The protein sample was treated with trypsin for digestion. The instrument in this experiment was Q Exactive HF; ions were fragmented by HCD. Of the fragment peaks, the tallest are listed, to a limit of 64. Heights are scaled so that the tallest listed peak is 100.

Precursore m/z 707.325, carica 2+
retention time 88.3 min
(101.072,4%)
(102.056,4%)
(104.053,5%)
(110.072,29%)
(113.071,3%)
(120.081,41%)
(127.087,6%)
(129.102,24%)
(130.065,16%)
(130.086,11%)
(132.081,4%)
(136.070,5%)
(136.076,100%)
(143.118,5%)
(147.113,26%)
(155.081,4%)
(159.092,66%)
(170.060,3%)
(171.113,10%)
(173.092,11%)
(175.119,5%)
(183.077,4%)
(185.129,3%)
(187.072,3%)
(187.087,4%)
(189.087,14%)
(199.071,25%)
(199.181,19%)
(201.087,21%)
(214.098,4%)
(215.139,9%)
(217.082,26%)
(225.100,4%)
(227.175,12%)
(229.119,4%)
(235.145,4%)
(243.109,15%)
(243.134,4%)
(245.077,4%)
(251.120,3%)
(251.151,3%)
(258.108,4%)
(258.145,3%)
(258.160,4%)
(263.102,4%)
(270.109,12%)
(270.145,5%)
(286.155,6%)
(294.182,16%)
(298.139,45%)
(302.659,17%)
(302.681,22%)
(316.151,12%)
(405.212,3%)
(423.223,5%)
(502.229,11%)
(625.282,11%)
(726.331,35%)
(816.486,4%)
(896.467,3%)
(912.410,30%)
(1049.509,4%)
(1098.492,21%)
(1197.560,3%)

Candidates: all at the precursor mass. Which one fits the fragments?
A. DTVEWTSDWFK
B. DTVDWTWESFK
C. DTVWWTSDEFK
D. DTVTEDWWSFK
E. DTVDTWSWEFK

Choice C, DTVWWTSDEFK. In terms of matched b and y ions, the counts are 6 for A, 6 for B, 11 for C, 6 for D and 7 for E.

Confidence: 0.99
Interpreted peaks:
imm(E)	102.056
imm(F)	120.081
y1-H2O	129.102
y1-NH3	130.086
y1	147.113
imm(W)	159.092
a2	189.087
b2-H2O	199.071
b2	217.082
internal-DE	245.077
internal-VW-CO	258.160
internal-VW	286.155
y2	294.182
b3-H2O	298.139
b3	316.151
y3-H2O	405.212
y3	423.223
b4	502.229
y5	625.282
y6	726.331
y7	912.410
y8	1098.492
y9	1197.560